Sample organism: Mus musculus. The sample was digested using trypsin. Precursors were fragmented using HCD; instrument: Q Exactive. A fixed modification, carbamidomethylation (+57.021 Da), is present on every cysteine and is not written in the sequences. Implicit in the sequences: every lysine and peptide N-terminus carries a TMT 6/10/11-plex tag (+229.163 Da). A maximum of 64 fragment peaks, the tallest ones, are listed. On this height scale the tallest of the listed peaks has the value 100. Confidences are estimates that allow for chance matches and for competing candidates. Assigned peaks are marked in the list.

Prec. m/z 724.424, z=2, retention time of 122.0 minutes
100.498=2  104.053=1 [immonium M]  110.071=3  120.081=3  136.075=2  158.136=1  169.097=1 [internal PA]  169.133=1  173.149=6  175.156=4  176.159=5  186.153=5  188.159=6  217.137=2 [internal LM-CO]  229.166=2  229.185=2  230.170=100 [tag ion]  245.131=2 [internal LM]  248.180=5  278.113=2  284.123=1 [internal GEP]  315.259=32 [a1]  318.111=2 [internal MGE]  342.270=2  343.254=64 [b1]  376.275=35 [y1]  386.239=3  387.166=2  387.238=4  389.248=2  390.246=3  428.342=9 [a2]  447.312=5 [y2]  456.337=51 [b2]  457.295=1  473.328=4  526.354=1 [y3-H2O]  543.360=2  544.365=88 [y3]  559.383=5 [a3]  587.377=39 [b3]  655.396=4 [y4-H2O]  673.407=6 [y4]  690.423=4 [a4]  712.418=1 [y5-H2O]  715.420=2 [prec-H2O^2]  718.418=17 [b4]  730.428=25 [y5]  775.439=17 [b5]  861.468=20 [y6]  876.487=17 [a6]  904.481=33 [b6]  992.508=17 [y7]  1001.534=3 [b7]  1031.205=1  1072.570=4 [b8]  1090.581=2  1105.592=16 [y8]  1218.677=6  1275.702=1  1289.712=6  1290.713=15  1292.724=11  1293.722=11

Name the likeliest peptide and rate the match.
LLMMGEPAK
Est. probability: 99%

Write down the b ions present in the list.
b1, b2, b3, b4, b5, b6, b7 and b8.

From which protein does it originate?
Death domain-containing membrane protein NRADD (Nradd, Q8CJ26), residues 148 to 156.